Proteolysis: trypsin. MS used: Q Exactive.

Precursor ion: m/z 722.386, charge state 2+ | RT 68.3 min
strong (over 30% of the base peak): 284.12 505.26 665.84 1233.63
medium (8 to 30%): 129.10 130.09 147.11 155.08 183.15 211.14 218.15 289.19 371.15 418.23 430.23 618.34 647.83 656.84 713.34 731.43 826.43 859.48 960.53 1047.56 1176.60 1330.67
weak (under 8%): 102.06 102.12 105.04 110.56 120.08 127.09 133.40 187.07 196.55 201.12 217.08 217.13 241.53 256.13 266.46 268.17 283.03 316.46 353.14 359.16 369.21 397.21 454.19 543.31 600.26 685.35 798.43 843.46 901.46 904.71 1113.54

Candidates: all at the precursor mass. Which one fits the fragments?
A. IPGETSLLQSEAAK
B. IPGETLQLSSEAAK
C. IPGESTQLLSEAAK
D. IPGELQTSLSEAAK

C, that is, IPGESTQLLSEAAK. Matching b and y ions: 14 for A, 13 for B, 19 for C and 15 for D.

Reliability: 0.99
Ion assignments:
y1: 147.11
y2: 218.15
y3: 289.19
y4: 418.23
y5: 505.26
y6: 618.34
y7: 731.43
y8: 859.48
y9: 960.53
y10: 1047.56
y11: 1176.60
y12: 1233.63
y13: 1330.67
y13(2+): 665.84
b2: 211.14
b3: 268.17
b4: 397.21
b7: 713.34
b8: 826.43
y1-H2O: 129.10
y1-NH3: 130.09
y2-NH3: 201.12
y13-H2O(2+): 656.84
a2: 183.15
a4: 369.21
a7: 685.35
a8: 798.43
int(PG-CO): 127.09
int(PG): 155.08
int(GE): 187.07
int(ES): 217.08
int(PGE): 284.12
int(SEAA): 359.16
int(PGES): 371.15
int(STQL): 430.23
int(PGESTQ): 600.26
immonium E: 102.06